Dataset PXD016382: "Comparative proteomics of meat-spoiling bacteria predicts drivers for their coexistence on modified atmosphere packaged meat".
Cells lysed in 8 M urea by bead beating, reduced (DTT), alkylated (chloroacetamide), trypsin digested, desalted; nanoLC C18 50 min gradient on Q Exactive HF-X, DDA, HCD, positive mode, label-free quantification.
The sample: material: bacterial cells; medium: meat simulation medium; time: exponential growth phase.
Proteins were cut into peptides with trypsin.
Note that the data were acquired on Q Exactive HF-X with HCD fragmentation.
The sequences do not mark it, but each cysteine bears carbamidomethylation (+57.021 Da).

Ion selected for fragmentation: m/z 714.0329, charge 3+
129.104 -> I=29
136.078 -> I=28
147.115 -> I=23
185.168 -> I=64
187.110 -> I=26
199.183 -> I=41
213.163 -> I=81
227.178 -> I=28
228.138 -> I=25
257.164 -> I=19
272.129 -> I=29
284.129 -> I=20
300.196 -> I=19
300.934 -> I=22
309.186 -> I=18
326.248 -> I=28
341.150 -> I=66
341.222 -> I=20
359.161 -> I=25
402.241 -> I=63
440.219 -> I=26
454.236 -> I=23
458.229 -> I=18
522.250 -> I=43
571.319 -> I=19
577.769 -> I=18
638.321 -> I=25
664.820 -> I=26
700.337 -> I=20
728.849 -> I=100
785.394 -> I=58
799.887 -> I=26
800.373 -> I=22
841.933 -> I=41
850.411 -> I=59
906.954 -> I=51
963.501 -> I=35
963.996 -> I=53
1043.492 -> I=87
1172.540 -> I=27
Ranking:
- GDVSVLIGAGVEPHDYEPSAK (99%)
Modifications: none; Theoretical neutral mass: 2139.0484 Da; Matched intensity: 73%; Precursor neutral mass: 2139.077 Da
Annotated peaks:
129.104 -> I=29 [y1-H2O]
136.078 -> I=28 [Y immonium]
147.115 -> I=23 [y1]
185.168 -> I=64 [internal VL-CO]
187.110 -> I=26 [internal VS]
199.183 -> I=41 [internal LI-CO]
213.163 -> I=81 [internal VL]
227.178 -> I=28 [internal LI]
228.138 -> I=25 [internal AGV]
257.164 -> I=19 [n/a]
272.129 -> I=29 [b3]
284.129 -> I=20 [n/a]
300.196 -> I=19 [internal SVL]
300.934 -> I=22 [n/a]
309.186 -> I=18 [n/a]
326.248 -> I=28 [internal VLI]
341.150 -> I=66 [b4-H2O]
341.222 -> I=20 [n/a]
359.161 -> I=25 [b4]
402.241 -> I=63 [y4]
440.219 -> I=26 [b5-H2O]
454.236 -> I=23 [n/a]
458.229 -> I=18 [b5]
522.250 -> I=43 [y9++]
571.319 -> I=19 [b6]
577.769 -> I=18 [y10-H2O++]
638.321 -> I=25 [n/a]
664.820 -> I=26 [y12++]
700.337 -> I=20 [y13++]
728.849 -> I=100 [y14++]
785.394 -> I=58 [y15++]
799.887 -> I=26 [n/a]
800.373 -> I=22 [n/a]
841.933 -> I=41 [y16++]
850.411 -> I=59 [n/a]
906.954 -> I=51 [n/a]
963.501 -> I=35 [n/a]
963.996 -> I=53 [n/a]
1043.492 -> I=87 [y9]
1172.540 -> I=27 [y10]